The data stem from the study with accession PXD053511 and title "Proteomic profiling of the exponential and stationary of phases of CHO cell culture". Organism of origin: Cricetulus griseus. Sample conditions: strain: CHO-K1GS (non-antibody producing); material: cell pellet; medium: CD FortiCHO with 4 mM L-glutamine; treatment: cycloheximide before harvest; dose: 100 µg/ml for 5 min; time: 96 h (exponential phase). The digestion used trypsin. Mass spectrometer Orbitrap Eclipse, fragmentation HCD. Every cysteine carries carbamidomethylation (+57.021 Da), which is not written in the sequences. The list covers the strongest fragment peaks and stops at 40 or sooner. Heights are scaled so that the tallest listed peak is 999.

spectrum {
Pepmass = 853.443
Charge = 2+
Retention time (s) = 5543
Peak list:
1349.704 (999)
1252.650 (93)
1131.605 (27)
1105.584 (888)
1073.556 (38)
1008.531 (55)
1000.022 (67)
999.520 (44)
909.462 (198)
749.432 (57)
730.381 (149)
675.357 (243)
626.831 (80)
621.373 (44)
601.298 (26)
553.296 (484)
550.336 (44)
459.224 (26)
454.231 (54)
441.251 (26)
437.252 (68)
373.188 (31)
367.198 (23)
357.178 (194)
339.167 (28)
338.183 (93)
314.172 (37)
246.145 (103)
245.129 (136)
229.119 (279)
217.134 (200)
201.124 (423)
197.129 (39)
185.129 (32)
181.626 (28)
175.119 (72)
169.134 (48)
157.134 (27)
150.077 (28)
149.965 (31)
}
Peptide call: DLQPFPVCQALVYR
Confidence: near certain
PTMs: only the fixed ones
Calculated monoisotopic mass: 1704.8658 Da
Explained intensity: 89%
Bonds covered: 12 of 13
Source protein: Ribosome biogenesis protein BOP1 (Bop1, G3HWM5)
Residues: 383-396
Taxon: Cricetulus griseus
Interpreted peaks:
ion	m/z
int(AL-28)	157.134
int(PV-28)	169.134
y1	175.119
int(AL)	185.129
int(PV)	197.129
a2	201.124
int(PF-28)	217.134
b2	229.119
int(PF)	245.129
y2	338.183
b3-18	339.167
b3	357.178
int(QPF)	373.188
y3	437.252
int(PFPV)	441.251
b4	454.231
y4	550.336
y9(2+)	553.296
b5	601.298
y5	621.373
y10(2+)	626.831
y11(2+)	675.357
y6	749.432
y7	909.462
y8	1008.531
y9	1105.584
y10	1252.650
y11	1349.704